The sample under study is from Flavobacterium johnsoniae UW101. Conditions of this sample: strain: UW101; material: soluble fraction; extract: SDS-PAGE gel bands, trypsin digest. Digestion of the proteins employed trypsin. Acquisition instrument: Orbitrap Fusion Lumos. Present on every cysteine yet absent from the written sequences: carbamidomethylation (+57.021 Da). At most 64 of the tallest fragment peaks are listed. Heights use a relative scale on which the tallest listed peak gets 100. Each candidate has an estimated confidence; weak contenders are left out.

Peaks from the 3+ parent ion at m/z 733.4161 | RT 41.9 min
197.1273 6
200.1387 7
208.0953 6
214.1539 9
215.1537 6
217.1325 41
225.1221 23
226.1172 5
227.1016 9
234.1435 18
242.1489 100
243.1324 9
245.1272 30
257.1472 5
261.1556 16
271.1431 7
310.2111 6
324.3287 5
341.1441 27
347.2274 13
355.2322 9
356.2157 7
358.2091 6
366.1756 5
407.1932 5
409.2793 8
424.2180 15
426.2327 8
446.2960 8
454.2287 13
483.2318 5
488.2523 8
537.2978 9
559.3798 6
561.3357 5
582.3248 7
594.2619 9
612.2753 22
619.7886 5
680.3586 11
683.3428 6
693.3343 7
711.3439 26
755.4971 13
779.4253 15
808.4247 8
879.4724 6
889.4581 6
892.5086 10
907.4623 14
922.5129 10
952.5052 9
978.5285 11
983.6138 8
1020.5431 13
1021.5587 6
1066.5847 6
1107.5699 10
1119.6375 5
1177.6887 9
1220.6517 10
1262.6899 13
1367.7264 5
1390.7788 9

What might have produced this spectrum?
LQIPENIKEQLIVE[+14.0157]LYNK [90%]

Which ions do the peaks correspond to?
214.15,a2
225.12,b2-17
242.15,b2
261.16,y2
341.14,internal PEN
355.23,b3
356.22,internal IVE[+14.0157]
407.19,y3-17
424.22,y3
454.23,internal IPEN
537.30,y4
582.32,internal PENIK
680.36,y5
779.43,y6
892.51,y7
922.51,y15^2
1262.69,y10
1390.78,y11

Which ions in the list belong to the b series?
b2 and b3.

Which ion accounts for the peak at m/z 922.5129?
m/z 922.5129, ion y15^2, the last 15 residues (PENIKEQLIVELYNK), charge 2+.

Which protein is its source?
Small ribosomal subunit protein uS4 (rpsD, A5FN16), residues 184 to 201.

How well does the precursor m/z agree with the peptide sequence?
Compared with the calculated m/z (733.4192), the error amounts to -4.2 ppm.